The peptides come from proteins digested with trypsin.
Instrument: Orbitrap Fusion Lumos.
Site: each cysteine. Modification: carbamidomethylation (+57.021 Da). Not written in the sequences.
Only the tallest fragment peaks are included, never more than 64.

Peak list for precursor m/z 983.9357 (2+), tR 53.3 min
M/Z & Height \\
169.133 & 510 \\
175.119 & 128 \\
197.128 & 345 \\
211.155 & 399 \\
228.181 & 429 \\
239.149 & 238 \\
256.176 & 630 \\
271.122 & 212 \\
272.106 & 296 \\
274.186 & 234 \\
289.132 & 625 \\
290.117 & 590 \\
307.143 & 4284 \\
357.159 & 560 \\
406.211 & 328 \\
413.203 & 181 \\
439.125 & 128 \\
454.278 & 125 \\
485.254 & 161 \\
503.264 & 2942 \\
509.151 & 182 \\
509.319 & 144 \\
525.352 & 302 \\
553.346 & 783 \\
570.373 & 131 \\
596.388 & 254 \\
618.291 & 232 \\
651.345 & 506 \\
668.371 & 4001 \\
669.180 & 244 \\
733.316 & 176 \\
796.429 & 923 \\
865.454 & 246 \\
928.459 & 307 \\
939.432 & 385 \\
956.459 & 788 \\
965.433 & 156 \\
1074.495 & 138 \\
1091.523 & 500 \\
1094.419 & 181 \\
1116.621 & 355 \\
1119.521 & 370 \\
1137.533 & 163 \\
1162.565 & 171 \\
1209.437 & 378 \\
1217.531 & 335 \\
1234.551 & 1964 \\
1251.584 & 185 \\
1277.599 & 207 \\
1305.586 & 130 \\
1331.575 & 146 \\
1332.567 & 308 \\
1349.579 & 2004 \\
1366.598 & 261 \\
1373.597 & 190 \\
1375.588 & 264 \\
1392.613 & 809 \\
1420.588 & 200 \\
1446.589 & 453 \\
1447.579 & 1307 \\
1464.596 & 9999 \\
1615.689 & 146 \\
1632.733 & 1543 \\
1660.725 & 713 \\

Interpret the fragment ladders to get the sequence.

The precursor sits at m/z 983.9357 with charge 2+, so the neutral mass is 1965.857 Da.

y series, C-terminal residue first, counted from water plus a proton (19.018):
y2 307.143: +288.125 = maybe C(+57.02) + K; order not shown
y3 406.211: +99.068 = V
y4 503.264: +97.053 = P
y5 618.291: +115.027 = D
y6 733.316: +115.025 = D
Difference between MH+ and the last y ion: 1233.55 = an unresolved gap

b series, read from the N-terminus, starting from a proton (1.007):
b2 256.176: +255.169 = maybe R + V; order not shown
b4 454.278: +198.102 = maybe P + T; order not shown
b5 553.346: +99.068 = V
b6 668.371: +115.025 = D
b7 796.429: +128.058 = Q
b8 956.459: +160.030 = C(+57.02)
b9 1119.521: +163.062 = Y
b10 1234.551: +115.030 = D
b11 1349.579: +115.028 = D
b12 1464.596: +115.017 = D
b14 1660.725: +196.129 = maybe P + V; order not shown
Going from the last b ion to the whole peptide (MH+ minus water): 288.13 = maybe C(+57.02) + K; order not shown

Partial sequence: [255.169][198.102]VDQCYDDDPV[288.125].

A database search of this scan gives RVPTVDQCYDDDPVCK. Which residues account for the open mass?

RV weighs 255.170, for the gap of 255.169.
PT weighs 198.100, for the gap of 198.102.
C[Carbamidomethyl]K weighs 288.126, for the gap of 288.125.
Calculated mass 1965.856 Da; observed 1965.857 Da.

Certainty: almost certain
Assigned peaks:
169.133	internal VP-CO
197.128	internal VP
228.181	a_2
239.149	b_2-NH3
256.176	b_2
289.132	y_2-H2O
290.117	y_2-NH3
307.143	y_2
357.159	internal PVC
406.211	y_3
413.203	internal PTVD
439.125	internal CYD
454.278	b_4
485.254	y_4-H2O
503.264	y_4
509.151	internal YDDD
525.352	a_5
553.346	b_5
618.291	y_5
651.345	b_6-NH3
668.371	b_6
733.316	y_6
796.429	b_7
928.459	a_8
939.432	b_8-NH3
956.459	b_8
1091.523	a_9
1119.521	b_9
1217.531	b_10-NH3
1234.551	b_10
1331.575	b_11-H2O
1349.579	b_11
1446.589	b_12-H2O
1447.579	b_12-NH3
1464.596	b_12
1632.733	a_14
1660.725	b_14